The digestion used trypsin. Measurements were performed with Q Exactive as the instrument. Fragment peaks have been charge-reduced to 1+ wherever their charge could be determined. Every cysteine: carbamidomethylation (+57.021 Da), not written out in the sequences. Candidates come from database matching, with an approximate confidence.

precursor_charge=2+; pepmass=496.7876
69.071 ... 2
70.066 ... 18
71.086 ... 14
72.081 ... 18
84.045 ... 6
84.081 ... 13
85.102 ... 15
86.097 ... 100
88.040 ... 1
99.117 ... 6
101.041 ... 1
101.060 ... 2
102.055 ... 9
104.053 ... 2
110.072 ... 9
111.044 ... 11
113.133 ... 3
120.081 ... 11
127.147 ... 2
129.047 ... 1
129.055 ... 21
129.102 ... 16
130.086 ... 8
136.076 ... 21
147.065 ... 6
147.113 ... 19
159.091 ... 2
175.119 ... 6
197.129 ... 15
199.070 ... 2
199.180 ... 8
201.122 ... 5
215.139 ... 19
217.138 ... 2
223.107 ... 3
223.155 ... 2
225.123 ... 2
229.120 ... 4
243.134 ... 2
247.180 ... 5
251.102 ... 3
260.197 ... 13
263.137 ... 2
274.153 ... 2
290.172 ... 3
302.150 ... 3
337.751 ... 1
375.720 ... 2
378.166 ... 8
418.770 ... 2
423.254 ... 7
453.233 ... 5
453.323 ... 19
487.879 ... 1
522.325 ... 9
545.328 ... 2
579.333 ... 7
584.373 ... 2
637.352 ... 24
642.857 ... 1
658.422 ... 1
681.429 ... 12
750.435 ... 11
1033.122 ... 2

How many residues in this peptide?
The peptide is 8 residues long.

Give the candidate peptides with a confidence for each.
ELLDVYLK
Conf.: high

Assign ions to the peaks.
m/z 72.08: imm(V)
m/z 84.05: imm(E-H2O)
m/z 84.08: imm(K-NH3)
m/z 86.10: imm(L/I)
m/z 88.04: imm(D)
m/z 102.06: a1
m/z 129.10: y1-H2O
m/z 130.09: y1-NH3
m/z 136.08: imm(Y)
m/z 147.11: y1
m/z 215.14: a2
m/z 225.12: b2-H2O
m/z 243.13: b2
m/z 260.20: y2
m/z 263.14: int(VY)
m/z 375.72: y6²⁺
m/z 378.17: int(DVY)
m/z 423.25: y3
m/z 453.23: b4-H2O
m/z 522.33: y4
m/z 637.35: y5
m/z 750.44: y6

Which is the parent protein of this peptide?
Stalled ribosome sensor GCN1-like N-terminal domain-containing protein (NEMVEDRAFT_v1g20230, A7SAH2), residues 121 to 128.

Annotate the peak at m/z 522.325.
For m/z 522.325, the assignment is y4: the last 4 residues (VYLK), charge 1+.

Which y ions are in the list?
y1, y2, y3, y4, y5 and y6.

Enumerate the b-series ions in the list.
b2.